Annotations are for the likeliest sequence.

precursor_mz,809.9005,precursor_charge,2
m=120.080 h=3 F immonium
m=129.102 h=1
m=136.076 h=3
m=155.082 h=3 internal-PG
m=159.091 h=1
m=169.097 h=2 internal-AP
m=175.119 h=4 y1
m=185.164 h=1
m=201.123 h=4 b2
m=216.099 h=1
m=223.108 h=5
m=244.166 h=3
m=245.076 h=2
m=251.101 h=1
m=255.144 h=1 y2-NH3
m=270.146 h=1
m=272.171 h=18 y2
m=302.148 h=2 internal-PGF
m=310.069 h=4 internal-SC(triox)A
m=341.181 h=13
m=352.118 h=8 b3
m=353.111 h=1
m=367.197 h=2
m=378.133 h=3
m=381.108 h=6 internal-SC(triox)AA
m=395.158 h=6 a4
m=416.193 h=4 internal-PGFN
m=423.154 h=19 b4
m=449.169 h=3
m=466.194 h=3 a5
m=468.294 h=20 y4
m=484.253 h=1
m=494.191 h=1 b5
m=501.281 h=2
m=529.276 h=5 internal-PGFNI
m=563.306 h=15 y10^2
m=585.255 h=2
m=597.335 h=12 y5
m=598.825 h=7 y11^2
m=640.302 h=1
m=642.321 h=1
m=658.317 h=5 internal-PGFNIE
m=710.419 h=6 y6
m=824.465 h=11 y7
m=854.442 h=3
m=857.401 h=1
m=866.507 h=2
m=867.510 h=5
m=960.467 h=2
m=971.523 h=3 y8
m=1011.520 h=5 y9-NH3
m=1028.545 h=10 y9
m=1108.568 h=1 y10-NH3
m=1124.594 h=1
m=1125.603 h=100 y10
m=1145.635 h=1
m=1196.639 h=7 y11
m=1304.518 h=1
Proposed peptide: LSC(triox)AAPGFNIEPVPR (prob. 90%)
Modified residues: trioxidation on C3 | Formula: C70H111N19O23S | Cleavages seen: 12 of 14 | Protein match: Cytochrome P450 (SMACR_07680, A0A8S8ZZI7) | Location: 321-335 | Species: Sordaria macrospora | Order taken from the database: L1-S2, P12-V13

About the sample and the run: The sample is from Sordaria macrospora. Recorded for this sample: strain: R19027 (wild type); genotype: wild type; genome: PRJNA391581; material: mycelium; time: 7 days; medium: BMM liquid medium; method: trypsin digestion, pH 8. Proteins were digested with trypsin.